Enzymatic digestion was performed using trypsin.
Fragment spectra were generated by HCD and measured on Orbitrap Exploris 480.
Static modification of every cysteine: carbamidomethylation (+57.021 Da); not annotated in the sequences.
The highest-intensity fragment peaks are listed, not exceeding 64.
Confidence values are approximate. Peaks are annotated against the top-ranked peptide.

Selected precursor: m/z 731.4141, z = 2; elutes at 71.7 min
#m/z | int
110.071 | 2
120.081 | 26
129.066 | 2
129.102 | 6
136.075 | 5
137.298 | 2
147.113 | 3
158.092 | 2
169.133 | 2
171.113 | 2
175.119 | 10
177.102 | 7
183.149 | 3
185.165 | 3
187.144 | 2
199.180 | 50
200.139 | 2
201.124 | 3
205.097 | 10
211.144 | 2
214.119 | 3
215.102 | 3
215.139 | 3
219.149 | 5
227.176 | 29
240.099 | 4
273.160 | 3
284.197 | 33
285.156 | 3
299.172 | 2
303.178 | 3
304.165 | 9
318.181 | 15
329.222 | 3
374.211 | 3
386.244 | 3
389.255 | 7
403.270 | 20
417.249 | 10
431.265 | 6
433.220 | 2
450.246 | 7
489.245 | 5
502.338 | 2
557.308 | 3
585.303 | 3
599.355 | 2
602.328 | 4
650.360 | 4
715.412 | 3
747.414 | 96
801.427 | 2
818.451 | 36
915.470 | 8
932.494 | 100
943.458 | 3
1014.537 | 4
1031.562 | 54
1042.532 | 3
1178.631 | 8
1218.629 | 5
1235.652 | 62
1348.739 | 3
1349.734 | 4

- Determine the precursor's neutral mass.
  Multiplying (m/z − 1.00728) by 2 gives a neutral mass of 1460.814 Da.

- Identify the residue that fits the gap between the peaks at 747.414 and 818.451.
  The spacing of 71.037 matches alanine (A), whose residue mass is 71.037.

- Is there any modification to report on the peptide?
  None.

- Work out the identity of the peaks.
  120.081 [Imm-F] | 158.092 [y1-NH3] | 171.113 [LG internal] | 175.119 [y1] | 177.102 [GF-CO internal] | 199.180 [a2] | 201.124 [SL internal] | 205.097 [GF internal] | 214.119 [VN internal] | 227.176 [b2] | 284.197 [b3] | 285.156 [VNA internal] | 303.178 [y2] | 304.165 [GFV internal] | 318.181 [LGF internal] | 374.211 [y6(2+)] | 403.270 [a4] | 417.249 [LGFV internal] | 431.265 [b4] | 433.220 [y3-NH3] | 450.246 [y3] | 650.360 [y5] | 715.412 [b7] | 747.414 [y6] | 801.427 [y7-NH3] | 818.451 [y7] | 915.470 [y8-NH3] | 932.494 [y8] | 1014.537 [y9-NH3] | 1031.562 [y9] | 1178.631 [y10] | 1218.629 [y11-NH3] | 1235.652 [y11] | 1348.739 [y12] | 1349.734 [y12 M+1]

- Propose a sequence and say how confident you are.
  ILGFVNAPSLFQR
Estimated probability: 99%